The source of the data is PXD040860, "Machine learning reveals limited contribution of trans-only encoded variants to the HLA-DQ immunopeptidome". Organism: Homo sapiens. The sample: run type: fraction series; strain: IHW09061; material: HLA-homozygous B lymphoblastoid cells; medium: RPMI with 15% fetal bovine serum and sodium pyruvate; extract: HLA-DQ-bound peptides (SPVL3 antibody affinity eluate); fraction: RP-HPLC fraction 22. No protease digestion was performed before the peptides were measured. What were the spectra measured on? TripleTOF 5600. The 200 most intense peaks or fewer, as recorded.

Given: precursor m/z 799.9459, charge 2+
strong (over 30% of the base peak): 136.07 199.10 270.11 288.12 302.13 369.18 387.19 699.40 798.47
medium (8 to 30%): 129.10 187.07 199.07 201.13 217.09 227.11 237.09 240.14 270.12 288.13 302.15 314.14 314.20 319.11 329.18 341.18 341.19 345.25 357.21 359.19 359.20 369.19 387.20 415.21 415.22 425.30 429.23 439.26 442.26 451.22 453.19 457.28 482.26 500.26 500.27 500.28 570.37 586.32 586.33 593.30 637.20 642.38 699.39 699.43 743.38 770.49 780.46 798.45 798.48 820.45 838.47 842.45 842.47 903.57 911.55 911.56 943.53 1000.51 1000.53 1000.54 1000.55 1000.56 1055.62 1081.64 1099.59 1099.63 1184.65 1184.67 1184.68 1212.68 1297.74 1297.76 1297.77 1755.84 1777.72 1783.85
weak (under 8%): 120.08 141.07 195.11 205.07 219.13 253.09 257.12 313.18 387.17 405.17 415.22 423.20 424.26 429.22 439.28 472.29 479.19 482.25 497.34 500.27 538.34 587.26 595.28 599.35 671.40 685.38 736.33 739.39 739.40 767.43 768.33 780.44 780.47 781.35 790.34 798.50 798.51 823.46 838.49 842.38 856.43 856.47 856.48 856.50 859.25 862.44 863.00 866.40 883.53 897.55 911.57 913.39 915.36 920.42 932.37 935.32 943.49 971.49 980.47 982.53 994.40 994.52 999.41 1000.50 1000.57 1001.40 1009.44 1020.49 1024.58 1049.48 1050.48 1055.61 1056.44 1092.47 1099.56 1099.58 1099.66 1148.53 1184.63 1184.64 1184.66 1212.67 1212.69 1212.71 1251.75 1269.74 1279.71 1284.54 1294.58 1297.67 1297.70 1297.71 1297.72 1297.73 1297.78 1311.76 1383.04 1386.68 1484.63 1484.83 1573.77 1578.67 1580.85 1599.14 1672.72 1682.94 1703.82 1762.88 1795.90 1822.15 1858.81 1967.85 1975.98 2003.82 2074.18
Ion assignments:
| m/z | ion |
|---|---|
| 205.07 | y_2 +EG |
| 302.13 | y_3 +P |
| 415.22 | y_4 +L |
| 743.38 | y_7 +KAE |
| 842.45 | y_8 +V |
| 943.53 | y_9 +T |
| 1000.53 | y_10 +G |
| 1099.59 | y_11 +V |
| 1212.68 | y_12 +I |
| 1311.76 | y_13 +V |
| 187.07 | b_2 +AD |
| 288.12 | b_3 +T |
| 387.19 | b_4 +V |
| 500.27 | b_5 +I |
| 599.35 | b_6 +V |
| 856.47 | b_9 +GTV |
| 1055.62 | b_11 +KA |
| 1184.65 | b_12 +E |
| 1297.73 | b_13 +L |
| 982.53 | y_10-H2O |
| 270.11 | b_3-H2O |
| 369.18 | b_4-H2O |
| 482.26 | b_5-H2O |
| 739.40 | b_8-H2O |
| 838.47 | b_9-H2O |
| 1279.71 | b_13-H2O |
| 359.19 | a_4 |
| 1269.74 | a_13 |
| 314.20 | internal-TVI |
| 329.18 | internal-KAE |
| 357.21 | internal-VGTV |
| 429.23 | internal-DTVI |
| 442.26 | internal-KAEL |
Match: ADTVIVGTVKAELPEG, probability 99%
Modified residues: none
Chemical formula: C70H119N17O25
Theoretical neutral mass: 1597.8563 Da
Mass error: +13.1 ppm
Explained intensity: 30%
Protein: Tumor necrosis factor receptor superfamily member 8 (TNFRSF8, P28908)
Protein's organism: Homo sapiens
Stretches of unproven order: A1-D2, K10-A11, E15-G16